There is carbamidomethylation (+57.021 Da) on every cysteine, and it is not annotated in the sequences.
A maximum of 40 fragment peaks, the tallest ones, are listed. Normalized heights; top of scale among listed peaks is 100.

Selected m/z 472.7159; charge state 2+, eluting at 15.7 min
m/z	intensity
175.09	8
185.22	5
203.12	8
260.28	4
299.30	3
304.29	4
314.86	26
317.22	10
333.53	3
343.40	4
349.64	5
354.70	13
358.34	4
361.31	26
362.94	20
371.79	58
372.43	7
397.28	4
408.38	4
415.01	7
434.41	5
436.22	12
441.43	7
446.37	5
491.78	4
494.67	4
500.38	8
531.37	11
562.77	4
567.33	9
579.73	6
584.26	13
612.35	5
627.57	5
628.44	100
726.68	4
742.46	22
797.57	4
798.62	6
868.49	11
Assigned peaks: {"304.29": "y2+ +ER", "361.31": "y3+ +G", "531.37": "y5+ +GL", "628.44": "y6+ +P", "314.86": "y6++", "742.46": "y7+ +N", "371.79": "y7++", "203.12": "b2+ +SD", "317.22": "b3+ +N", "584.26": "b6+ +PGL", "362.94": "y7-H2O++", "185.22": "b2-H2O+", "299.30": "b3-H2O+", "397.28": "b4-NH3+", "567.33": "b6-NH3+", "175.09": "y1+ or a2+"}
Likeliest peptide: SDNPGLGER
Probability: 90%
Runners-up: none found
Molecular formula: C37H61N13O16 | Calculated monoisotopic mass: 943.4359 Da | Precursor error: -19.8 ppm | Intensity explained: 70% | Bonds covered: 5 of 8 | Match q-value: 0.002 | Protein's organism: Homo sapiens | Measured neutral mass: 943.417 Da

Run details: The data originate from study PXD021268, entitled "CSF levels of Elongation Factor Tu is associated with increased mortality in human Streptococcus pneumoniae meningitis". Organism(s): Homo sapiens. Sample details: material: cerebrospinal fluid; clinical group: pneumococcal meningitis; time: hospital admission, before antibiotics. Proteins were subjected to digestion with trypsin. MS2 spectra: CID, acquired on LTQ Orbitrap. Fragment masses are of low resolution, good to about 0.5 m/z.